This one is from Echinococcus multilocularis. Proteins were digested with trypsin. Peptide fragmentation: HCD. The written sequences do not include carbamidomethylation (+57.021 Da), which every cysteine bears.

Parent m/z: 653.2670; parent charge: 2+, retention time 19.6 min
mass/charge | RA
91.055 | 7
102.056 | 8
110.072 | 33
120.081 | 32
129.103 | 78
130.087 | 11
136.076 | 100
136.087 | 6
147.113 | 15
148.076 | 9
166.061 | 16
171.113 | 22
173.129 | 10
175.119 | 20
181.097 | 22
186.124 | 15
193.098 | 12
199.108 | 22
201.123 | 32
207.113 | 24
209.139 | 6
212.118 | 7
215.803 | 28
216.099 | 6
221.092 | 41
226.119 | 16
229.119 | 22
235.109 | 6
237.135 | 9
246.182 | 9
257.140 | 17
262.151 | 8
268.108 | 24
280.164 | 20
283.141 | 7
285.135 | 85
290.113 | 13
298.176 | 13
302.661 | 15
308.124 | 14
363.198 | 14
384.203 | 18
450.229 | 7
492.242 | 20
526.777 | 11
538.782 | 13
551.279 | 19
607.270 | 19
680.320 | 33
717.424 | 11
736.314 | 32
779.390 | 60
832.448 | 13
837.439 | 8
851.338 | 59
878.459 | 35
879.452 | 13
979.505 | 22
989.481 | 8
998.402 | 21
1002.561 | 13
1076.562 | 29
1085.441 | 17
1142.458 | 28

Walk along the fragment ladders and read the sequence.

Since the precursor at m/z 653.2670 has charge 2+, its neutral mass is 1304.519 Da.

The y series goes from the C-terminus, and its starting value is water plus a proton (19.018):
y1 175.119: +156.101 = R
y2 262.151: +87.032 = S
y3 363.198: +101.047 = T
y4 492.242: +129.044 = E
y5 607.270: +115.028 = D
y6 736.314: +129.044 = E
y7 851.338: +115.024 = D
y8 998.402: +147.064 = F
y9 1085.441: +87.039 = S
y10 1142.458: +57.017 = G
From the last y ion to the whole peptide (MH+): 163.07 = Y

From a start of one proton (1.007), the b ions read from the N-terminal end:
b2 221.092: +220.085 = a gap that fits G + Y (order open)
b3 308.124: +87.032 = S

Peptide match YGSFDEDETSR; calc. mass 1304.516 Da.

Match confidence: 99%
Fragment matches: 102.06 imm. E, 120.08 imm. F, 136.08 imm. Y, 175.12 y1, 193.10 a2, 221.09 b2, 262.15 y2, 290.11 b3-H2O, 308.12 b3, 363.20 y3, 492.24 y4, 607.27 y5, 736.31 y6, 851.34 y7, 998.40 y8, 1085.44 y9, 1142.46 y10
Likely also present: VEPTVVETSTSR/2 at m/z 652.84, with 229.12 b2, 450.23 y4, 551.28 y5, 680.32 y6, 779.39 y7, 878.46 y8, 979.51 y9, 1076.56 y10